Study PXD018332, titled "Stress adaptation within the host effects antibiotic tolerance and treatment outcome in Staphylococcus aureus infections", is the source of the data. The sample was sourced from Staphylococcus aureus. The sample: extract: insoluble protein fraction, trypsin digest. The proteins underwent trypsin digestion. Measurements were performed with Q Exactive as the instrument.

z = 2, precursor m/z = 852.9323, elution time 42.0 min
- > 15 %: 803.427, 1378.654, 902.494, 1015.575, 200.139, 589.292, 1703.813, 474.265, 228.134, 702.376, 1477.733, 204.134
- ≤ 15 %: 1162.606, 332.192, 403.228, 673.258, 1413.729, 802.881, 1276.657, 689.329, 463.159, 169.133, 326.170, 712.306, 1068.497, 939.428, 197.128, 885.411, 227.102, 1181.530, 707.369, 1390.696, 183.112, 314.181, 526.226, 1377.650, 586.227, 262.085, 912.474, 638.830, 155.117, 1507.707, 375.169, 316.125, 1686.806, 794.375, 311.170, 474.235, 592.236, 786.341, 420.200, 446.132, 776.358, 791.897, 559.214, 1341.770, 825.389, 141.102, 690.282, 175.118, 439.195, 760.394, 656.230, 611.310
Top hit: NISNNM[Oxidation]LVTIDAAQGK - almost certain
Mods: oxidation on M6 | Calculated mass: 1703.8512 Da | Share of listed intensity explained: 64% | Backbone bonds with an ion: 13 of 15 | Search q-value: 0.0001 | From protein: Pyruvate kinase (pyk, Q99TG5) | Position in protein: 561-576 | Taxon: Staphylococcus aureus | Observed mass: 1703.850 Da | Stretches of unproven order: N1-I2, G15-K16
Peak annotations: 200.14 [a_2+]; 204.13 [y_2+]; 228.13 [b_2+]; 262.09 [internal-NM[Oxidation]]; 314.18 [y_3-H2O+]; 316.13 [internal-SNN]; 332.19 [y_3+]; 375.17 [internal-NM[Oxidation]L]; 403.23 [y_4+]; 463.16 [internal-SNNM[Oxidation]]; 474.24 [internal-NM[Oxidation]LV]; 474.27 [y_5+]; 526.23 [b_5-NH3+]; 589.29 [y_6+]; 638.83 [y_12++]; 673.26 [b_6-NH3+]; 690.28 [b_6+]; 702.38 [y_7+]; 786.34 [b_7-NH3+]; 803.43 [y_8+]; 885.41 [b_8-NH3+]; 902.49 [y_9+]; 1015.58 [y_10+]; 1162.61 [y_11+]; 1276.66 [y_12+]; 1390.70 [y_13+]; 1413.73 [y_14-CH4SO+]; 1477.73 [y_14+]
Probable co-eluting peptide: VPEPVNQNIYEMNR [z=2] - 175.12 [y_1+]; 197.13 [b_2+]; 326.17 [b_3+]; 420.20 [y_3+]; 712.31 [y_5+]; 825.39 [y_6+]; 939.43 [y_7+]; 1181.53 [y_9+]; 1377.65 [y_11+]